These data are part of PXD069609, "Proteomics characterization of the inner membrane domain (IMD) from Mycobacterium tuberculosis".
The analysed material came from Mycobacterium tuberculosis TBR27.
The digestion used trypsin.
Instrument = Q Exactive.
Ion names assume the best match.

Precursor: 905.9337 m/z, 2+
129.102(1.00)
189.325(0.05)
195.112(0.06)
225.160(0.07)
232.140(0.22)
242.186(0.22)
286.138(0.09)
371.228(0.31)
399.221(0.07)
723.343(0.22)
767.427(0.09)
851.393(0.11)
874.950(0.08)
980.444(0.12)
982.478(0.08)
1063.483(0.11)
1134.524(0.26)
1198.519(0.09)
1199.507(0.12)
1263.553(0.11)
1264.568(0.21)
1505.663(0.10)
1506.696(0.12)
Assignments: 225.160 -> b(2)-NH3, 232.140 -> y(2), 242.186 -> b(2), 371.228 -> b(3), 723.343 -> y(7), 767.427 -> b(7)-CH4SO, 851.393 -> y(8), 980.444 -> y(9), 1063.483 -> y(10)-CH4SO, 1134.524 -> y(11)-CH4SO, 1198.519 -> y(11), 1199.507 -> y(11) iso1, 1263.553 -> y(12)-CH4SO
Leading candidate: LKELEAM[+15.9949]EQTGGFEGR, 90%
Formula: C76H123N21O28S
Monoisotopic mass: 1809.8567 Da
Intensity explained: 52%
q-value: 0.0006
From protein: Small ribosomal subunit protein uS2 (rpsB, P9WH39)
Position in protein: 114-129
Organism: Mycobacterium tuberculosis
Order not shown by the fragments: L1-K2, L4-E5, A6-M7, T10-E14, G15-R16